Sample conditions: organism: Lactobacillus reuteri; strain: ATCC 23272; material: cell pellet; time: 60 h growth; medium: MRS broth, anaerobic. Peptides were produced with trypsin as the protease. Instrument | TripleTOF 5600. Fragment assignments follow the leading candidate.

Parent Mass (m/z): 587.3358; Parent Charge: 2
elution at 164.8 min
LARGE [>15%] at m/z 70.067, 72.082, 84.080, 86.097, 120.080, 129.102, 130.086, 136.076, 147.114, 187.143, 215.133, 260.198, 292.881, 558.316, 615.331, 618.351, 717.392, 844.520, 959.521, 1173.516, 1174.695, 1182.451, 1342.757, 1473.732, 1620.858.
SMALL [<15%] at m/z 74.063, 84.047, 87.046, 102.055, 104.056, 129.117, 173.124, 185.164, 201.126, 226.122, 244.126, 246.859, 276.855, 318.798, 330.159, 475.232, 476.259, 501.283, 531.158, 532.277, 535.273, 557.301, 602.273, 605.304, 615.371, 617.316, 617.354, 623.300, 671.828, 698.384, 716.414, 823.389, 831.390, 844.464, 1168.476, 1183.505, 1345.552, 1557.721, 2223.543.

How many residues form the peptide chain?
10 amino acid residues.

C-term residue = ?
Lysine, symbol K.

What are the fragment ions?
- 147.114: y1
- 260.198: y2
- 617.354: y5
- 716.414: y6
- 844.520: y7
- 959.521: y8
- 215.133: b2
- 330.159: b3
- 129.102: y1-H2O
- 130.086: y1-NH3
- 698.384: y6-H2O
- 187.143: a2
- 72.082: immonium V
- 84.047: immonium E-H2O
- 84.080: immonium K-NH3
- 86.097: immonium L/I
- 102.055: immonium E

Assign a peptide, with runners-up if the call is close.
TLDKVVEEIK, 99%

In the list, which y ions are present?
y1, y2, y5, y6, y7 and y8.

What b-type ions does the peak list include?
b2 and b3.

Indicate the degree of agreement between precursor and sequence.
theoretical_mz=587.3399; error=-7.0 ppm.

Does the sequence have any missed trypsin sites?
The chain stayed uncut after K4, which makes 1.